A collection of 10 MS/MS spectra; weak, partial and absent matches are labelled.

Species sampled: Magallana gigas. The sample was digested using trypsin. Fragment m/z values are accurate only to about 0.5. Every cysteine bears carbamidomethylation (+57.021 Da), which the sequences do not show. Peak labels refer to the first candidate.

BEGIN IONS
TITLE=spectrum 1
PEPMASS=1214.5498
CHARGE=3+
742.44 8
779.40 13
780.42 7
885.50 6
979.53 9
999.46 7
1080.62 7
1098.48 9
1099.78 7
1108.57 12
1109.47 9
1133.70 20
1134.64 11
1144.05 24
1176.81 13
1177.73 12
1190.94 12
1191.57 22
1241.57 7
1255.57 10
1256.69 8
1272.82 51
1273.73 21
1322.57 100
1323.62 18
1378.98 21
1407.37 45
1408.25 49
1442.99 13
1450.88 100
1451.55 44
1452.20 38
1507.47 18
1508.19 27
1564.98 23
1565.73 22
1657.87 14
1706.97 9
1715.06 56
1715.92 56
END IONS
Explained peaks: 779.40 [y6], 979.53 [y8], 1108.57 [y9], 1255.57 [y10], 1133.70 [y18++], 1190.94 [y19++], 1272.82 [y20++], 1322.57 [y21++], 1378.98 [y22++], 1407.37 [y23++], 1450.88 [y24++], 1507.47 [y25++], 1564.98 [y26++], 1715.06 [y29++], 1176.81 [y30+++], 742.44 [b7], 999.46 [b10], 1098.48 [b11], 1080.62 [b11-H2O], 780.42 [y6 13C], 1109.47 [y9 13C], 1256.69 [y10 13C]
Plausible peptides:
  NVN[+0.9840]GQDISGIVYDNYDDVEKFFESINFNCPK 0.50
  NVNGQ[+0.9840]DISGIVYDNYDDVEKFFESINFNCPK 0.15
  NVNGQDISGIVYDN[+0.9840]YDDVEKFFESINFNCPK 0.10
Same sequence; the site is what is uncertain.

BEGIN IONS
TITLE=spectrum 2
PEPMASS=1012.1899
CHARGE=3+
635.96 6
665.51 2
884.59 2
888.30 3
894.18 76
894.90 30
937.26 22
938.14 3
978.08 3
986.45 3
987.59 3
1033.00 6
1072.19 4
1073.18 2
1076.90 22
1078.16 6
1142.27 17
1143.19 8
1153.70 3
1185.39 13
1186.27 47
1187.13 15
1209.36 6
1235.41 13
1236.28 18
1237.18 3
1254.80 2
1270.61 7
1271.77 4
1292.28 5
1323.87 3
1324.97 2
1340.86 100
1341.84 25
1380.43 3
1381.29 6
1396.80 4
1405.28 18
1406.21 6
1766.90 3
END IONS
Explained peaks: 987.59 [y9], 1033.00 [y19++], 1076.90 [y20++], 1142.27 [y21++], 1185.39 [y22++], 1235.41 [y23++], 894.18 [y25+++], 937.26 [y26+++], 665.51 [b6]
Plausible peptides:
  LLEPIVSMSDMLMSLATSKPTVN[+0.9840]EADLK 0.65
  LLEPIVSMSDMLMSLATSKPTVNEADLK with an M+1 precursor 0.05
The extra dalton could be deamidation or an isotope peak.

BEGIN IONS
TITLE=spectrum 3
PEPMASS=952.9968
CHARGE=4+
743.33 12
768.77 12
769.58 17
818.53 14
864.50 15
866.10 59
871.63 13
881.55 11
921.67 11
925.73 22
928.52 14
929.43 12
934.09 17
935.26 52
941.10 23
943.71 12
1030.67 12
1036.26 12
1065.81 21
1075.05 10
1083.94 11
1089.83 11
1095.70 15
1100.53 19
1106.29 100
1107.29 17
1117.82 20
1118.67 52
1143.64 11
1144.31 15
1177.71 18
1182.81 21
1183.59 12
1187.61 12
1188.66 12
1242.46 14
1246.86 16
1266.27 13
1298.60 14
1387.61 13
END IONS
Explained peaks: 818.53 [y15++], 925.73 [y17++], 1089.83 [y20++], 1182.81 [y22++], 1246.86 [y23++], 1106.29 [y31+++], 1030.67 [b19++], 1298.60 [b12-H2O], 921.67 [b17-H2O++]
Plausible peptides:
  DYTLPLSQAEVVQEGNDVTLVGWGTQVHVLLEVAK with an M+1 precursor 0.45
  DYTLPLSQAEVVQ[+0.9840]EGNDVTLVGWGTQVHVLLEVAK 0.20
  DYTLPLSQAEVVQEGN[+0.9840]DVTLVGWGTQVHVLLEVAK 0.10
  DYTLPLSQ[+0.9840]AEVVQEGNDVTLVGWGTQVHVLLEVAK 0.10

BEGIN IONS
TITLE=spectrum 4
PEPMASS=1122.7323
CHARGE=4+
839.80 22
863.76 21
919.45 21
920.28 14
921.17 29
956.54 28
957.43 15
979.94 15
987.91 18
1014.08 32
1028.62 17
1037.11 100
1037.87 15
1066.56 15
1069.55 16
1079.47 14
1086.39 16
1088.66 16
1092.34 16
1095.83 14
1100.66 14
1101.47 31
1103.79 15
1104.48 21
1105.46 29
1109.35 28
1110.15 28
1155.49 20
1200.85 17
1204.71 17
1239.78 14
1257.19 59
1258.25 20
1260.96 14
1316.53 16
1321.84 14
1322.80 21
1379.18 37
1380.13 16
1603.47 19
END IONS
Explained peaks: 919.45 [y8], 921.17 [y16++], 1014.08 [y18++], 1257.19 [y22++], 1321.84 [y23++], 1086.39 [y28+++], 1239.78 [y32+++], 1603.47 [b14], 987.91 [b17++], 1109.35 [b19++], 1100.66 [b19-H2O++], 920.28 [y8 13C]
Plausible peptides:
  VKEEGNNDDETNEEQNENENEDADSEDNDFVILDFVGKK with an M+1 precursor 0.70

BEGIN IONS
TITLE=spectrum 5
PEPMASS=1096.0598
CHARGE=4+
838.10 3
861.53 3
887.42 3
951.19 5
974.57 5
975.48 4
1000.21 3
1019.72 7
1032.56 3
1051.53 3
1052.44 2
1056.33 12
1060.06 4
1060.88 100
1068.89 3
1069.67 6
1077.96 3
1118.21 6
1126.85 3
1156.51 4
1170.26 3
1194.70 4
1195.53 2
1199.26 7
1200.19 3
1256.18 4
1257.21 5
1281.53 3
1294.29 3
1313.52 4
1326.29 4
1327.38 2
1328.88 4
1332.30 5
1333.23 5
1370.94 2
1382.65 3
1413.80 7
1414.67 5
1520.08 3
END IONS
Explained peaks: 861.53 [y7], 974.57 [y8], 1199.26 [y20++], 1056.33 [b28+++]
Plausible peptides:
  AAPFNNWLDGAKEDLLDIFIVHSVEEIQQLLEAHETFK with an M+1 precursor 0.70

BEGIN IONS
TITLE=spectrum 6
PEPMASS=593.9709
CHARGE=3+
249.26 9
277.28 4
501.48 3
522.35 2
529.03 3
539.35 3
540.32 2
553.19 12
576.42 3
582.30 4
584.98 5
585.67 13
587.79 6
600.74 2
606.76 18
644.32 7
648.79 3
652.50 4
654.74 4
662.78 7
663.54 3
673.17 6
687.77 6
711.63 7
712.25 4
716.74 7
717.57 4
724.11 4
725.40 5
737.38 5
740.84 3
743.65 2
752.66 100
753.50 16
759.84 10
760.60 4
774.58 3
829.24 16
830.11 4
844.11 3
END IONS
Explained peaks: 652.50 [y12++], 759.84 [y14++]
Plausible peptides:
  FLSQTEDLACLGSLPK with an M+1 precursor 0.55

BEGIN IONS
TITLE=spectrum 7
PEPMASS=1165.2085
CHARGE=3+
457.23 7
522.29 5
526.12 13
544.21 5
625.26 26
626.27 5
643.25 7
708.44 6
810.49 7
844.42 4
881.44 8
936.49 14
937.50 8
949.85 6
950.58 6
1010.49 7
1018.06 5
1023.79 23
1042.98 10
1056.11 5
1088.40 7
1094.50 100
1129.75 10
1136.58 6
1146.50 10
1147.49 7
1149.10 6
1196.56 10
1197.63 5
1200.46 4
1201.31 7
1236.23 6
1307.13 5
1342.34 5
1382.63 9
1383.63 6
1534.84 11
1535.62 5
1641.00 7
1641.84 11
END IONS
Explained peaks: 810.49 [y7], 881.44 [y8], 1010.49 [y9], 1196.56 [y10], 1382.63 [y12], 1094.50 [y18++], 1534.84 [y26++], 1023.79 [y26+++], 522.29 [b5], 708.44 [b7], 1149.10 [b20++], 1197.63 [y10 13C], 1383.63 [y12 13C]
Plausible peptides:
  LVPDPDAEKPKDWDEEMDGEWEAPLIENPK with an M+1 precursor 0.90
Monoisotopic mass: 3491.6079 Da; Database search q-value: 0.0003

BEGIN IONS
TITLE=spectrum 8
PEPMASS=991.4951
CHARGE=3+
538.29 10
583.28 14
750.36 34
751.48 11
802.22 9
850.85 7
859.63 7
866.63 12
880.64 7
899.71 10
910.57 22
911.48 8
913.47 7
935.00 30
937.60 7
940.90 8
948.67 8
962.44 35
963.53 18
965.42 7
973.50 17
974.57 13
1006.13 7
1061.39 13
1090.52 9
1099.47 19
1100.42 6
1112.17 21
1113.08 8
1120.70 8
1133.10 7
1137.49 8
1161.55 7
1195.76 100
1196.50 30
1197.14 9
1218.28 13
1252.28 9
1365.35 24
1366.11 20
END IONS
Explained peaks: 538.29 [y4], 750.36 [y6], 962.44 [y8], 1099.47 [y9], 802.22 [y13++], 859.63 [y14++], 940.90 [y15++], 1090.52 [y18++], 1195.76 [y20++], 1252.28 [y21++], 1365.35 [y23++], 910.57 [y23+++], 583.28 [b5], 937.60 [b16++], 1006.13 [b17++], 1112.17 [b19++], 1218.28 [b21++], 751.48 [y6 13C], 963.53 [y8 13C], 1100.42 [y9 13C]
Plausible peptides:
  KDPEIPLGELYN[+0.9840]NIYIHPDPDYTVR 0.50
  KDPEIPLGELYNN[+0.9840]IYIHPDPDYTVR 0.45
Same sequence; the site is what is uncertain.

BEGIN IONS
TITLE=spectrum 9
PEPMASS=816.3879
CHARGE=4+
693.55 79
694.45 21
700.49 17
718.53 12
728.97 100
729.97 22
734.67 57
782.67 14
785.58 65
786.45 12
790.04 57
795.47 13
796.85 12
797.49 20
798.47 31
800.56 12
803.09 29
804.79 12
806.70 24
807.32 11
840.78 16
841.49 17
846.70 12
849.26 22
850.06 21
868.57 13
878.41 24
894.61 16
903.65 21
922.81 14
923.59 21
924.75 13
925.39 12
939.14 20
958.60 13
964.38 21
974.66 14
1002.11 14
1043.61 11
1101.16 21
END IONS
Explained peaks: 693.55 [y12++], 728.97 [y13++], 785.58 [y14++], 1002.11 [y18++], 1101.16 [y20++], 734.67 [y20+++], 903.65 [b16++], 939.14 [b17++]
Plausible peptides:
  EKDPPEYSDPTGTFQIAPASDWDNSKLPR with an M+1 precursor 0.90
Monoisotopic mass: 3260.5262 Da; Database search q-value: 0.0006

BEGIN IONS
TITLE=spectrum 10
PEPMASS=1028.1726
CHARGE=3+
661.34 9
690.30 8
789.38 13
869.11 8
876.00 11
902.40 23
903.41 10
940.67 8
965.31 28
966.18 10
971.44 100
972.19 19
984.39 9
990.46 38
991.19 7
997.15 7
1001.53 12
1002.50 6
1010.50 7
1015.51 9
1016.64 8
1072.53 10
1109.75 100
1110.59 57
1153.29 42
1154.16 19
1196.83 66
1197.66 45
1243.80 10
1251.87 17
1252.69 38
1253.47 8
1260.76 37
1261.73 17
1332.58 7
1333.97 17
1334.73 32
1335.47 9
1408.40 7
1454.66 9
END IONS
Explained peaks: 661.34 [y5], 789.38 [y6], 902.40 [y7], 1001.53 [y8], 1072.53 [y9], 876.00 [y15++], 940.67 [y16++], 997.15 [y17++], 1109.75 [y19++], 1153.29 [y20++], 1196.83 [y21++], 1260.76 [y22++], 1333.97 [y23++], 971.44 [y25+++], 990.46 [y26+++], 690.30 [b6], 869.11 [b15++], 1454.66 [b26++], 903.41 [y7 13C], 1002.50 [y8 13C]
Plausible peptides:
  IGPFFQSSPQLENQYTGDAVLQSYVHR with an M+1 precursor 0.80